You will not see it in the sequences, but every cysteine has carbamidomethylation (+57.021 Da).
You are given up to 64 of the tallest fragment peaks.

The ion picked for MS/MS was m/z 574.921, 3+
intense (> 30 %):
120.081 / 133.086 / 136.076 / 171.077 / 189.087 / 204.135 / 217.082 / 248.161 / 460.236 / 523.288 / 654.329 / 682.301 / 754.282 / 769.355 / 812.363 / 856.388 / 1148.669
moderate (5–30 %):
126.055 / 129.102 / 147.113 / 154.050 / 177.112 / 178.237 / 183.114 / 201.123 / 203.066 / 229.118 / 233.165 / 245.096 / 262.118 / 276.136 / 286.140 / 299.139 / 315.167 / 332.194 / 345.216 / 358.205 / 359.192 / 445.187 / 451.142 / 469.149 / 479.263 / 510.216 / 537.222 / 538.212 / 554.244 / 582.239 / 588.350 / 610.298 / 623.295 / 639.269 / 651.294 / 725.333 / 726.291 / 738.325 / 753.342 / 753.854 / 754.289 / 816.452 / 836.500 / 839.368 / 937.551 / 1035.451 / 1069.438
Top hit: SEIDLGDISDMFQTK with an aluminium ion in place of three protons (+23.958 Da); the site is not settled (probable)
Neutral mass: 1721.741 Da
Interpreted peaks: F immonium at 120.081, y1-18 at 129.102, y1 at 147.113, internal-IS-18 at 183.114, a2 at 189.087, internal-IS at 201.123, internal-SD at 203.066, b2 at 217.082, internal-DI at 229.118, y2 at 248.161, internal-FQ at 276.136, internal-LGD at 286.140, y3-18 at 358.205, y3-17 at 359.192, b4-18 at 451.142, b4 at 469.149, y4 at 523.288, a5 at 554.244, b5 at 582.239, b6 at 639.269, y5 at 654.329, a7 at 726.291, y13^2 at 753.854, b7 at 754.282, y6 at 769.355, y7-17 at 839.368, y7 at 856.388, b10 at 1069.438

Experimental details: The study covers Spodoptera frugiperda and Trichoplusia ni. Sample details: strain: High Five; material: cells; extract: tryptic peptides, high pH reversed-phase prefractionated; method: MaxQuant Andromeda peak list, HCD FTMS. Proteolysis: trypsin. Multiply charged fragments may be listed at their singly charged m/z, since the data were charge-deconvoluted.